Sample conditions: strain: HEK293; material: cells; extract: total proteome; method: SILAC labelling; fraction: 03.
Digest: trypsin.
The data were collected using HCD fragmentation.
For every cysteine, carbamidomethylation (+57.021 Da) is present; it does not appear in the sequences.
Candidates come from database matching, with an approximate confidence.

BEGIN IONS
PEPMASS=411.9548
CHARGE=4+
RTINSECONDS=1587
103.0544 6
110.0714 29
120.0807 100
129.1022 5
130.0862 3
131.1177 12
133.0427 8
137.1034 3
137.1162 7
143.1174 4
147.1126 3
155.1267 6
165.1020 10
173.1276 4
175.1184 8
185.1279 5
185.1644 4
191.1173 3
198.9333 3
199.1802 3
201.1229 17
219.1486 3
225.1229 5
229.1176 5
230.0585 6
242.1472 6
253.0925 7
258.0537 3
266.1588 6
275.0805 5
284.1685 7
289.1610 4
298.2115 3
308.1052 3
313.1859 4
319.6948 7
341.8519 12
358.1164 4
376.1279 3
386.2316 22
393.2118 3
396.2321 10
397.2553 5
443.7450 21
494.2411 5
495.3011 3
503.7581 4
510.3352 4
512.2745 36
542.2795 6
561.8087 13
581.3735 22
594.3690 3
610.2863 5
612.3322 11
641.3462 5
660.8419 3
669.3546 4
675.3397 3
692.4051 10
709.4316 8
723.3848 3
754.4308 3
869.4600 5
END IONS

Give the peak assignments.
175.12  y_1
289.16  y_3
386.23  y_7(2+)
443.75  y_8(2+)
512.27  y_9(2+)
341.85  y_9(3+)
561.81  y_10(2+)
612.33  y_11(2+)
669.35  y_12(2+)
308.11  b_2
542.28  y_5-NH3
641.35  y_6-NH3
754.43  y_7-NH3
869.46  y_8-NH3
503.76  y_9-NH3(2+)
660.84  y_12-NH3(2+)
173.13  internal-TV-CO
201.12  internal-TV
229.12  internal-DI
253.09  internal-HD
275.08  internal-CN
358.12  internal-CNT-H2O
376.13  internal-CNT
110.07  imm(H)
120.08  imm(F)
133.04  imm(C(cam))

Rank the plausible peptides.
FCNTVHDIVNRGGR
Chance of being right: 99%
Other candidates: nothing close

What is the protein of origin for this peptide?
Cleavage and polyadenylation specificity factor subunit 3 (CPSF3, Q9UKF6), residues 222 to 235.